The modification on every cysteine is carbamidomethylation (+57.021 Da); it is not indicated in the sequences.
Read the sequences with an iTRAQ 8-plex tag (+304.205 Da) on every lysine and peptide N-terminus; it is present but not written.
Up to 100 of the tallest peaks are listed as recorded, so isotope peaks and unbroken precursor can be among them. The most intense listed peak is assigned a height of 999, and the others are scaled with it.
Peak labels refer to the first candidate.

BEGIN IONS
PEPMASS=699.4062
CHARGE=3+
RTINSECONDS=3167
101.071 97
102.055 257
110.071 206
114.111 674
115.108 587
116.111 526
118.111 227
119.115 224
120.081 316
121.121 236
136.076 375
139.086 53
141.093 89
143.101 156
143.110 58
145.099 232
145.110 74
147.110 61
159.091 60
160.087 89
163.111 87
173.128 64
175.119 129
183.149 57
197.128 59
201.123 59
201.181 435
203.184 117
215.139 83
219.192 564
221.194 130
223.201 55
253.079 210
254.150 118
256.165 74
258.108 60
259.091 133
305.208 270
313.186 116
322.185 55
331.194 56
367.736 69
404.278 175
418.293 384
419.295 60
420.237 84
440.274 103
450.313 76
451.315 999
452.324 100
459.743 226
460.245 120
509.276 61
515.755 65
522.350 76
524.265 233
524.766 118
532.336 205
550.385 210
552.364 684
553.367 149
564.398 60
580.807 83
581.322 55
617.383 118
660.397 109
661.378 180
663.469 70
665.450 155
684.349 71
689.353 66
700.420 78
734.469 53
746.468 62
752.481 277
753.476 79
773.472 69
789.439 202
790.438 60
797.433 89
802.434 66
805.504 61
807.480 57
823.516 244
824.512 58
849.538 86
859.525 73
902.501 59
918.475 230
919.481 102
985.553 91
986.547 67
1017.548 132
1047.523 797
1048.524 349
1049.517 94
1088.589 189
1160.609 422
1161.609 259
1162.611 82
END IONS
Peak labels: y1 = 451.315 | y2 = 552.364 | y3 = 665.450 | y4 = 752.481 | y5 = 823.516 | b1 = 418.293 | b2 = 532.336 | b3 = 661.378 | b4 = 789.439 | b5 = 918.475 | b6 = 1047.523 | b7 = 1160.609 | y4-H2O = 734.469 | y4-H2O++ = 367.736 | y5-H2O = 805.504 | Imm-Q = 101.071 | Imm-E = 102.055 | reporter ion = 114.111 | reporter ion = 115.108 | reporter ion = 116.111 | reporter ion = 118.111 | reporter ion = 119.115 | reporter ion = 121.121 | b1 13C = 419.295 | y2 13C = 553.367 | b4 13C = 790.438 | b5 13C = 919.481 | b6 13C = 1048.524 | b7 13C = 1161.609 | b7 13C2 = 1162.611
Top hit: LNEQEELLASLTK (99%)
Intensity explained: 52%
Backbone bonds with an ion: 12 of 12
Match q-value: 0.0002
Protein match: Putative golgin subfamily A member 4-like (C7M84_011278, A0A3R7SQ41)
Residues: 1317-1329
Measured neutral mass: 2095.197 Da
Order not shown by the fragments: none

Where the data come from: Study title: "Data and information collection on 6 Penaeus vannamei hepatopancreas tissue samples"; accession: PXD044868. Sample species: Penaeus vannamei. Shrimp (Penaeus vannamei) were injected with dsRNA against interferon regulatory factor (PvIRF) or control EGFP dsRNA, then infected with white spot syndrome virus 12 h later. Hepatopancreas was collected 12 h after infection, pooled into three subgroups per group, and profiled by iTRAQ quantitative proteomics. Experimental condition: material: hepatopancreas; treatment: white spot syndrome virus infection; time: 12 h post infection. Proteolytic enzyme: trypsin. Source instrument: Q Exactive HF.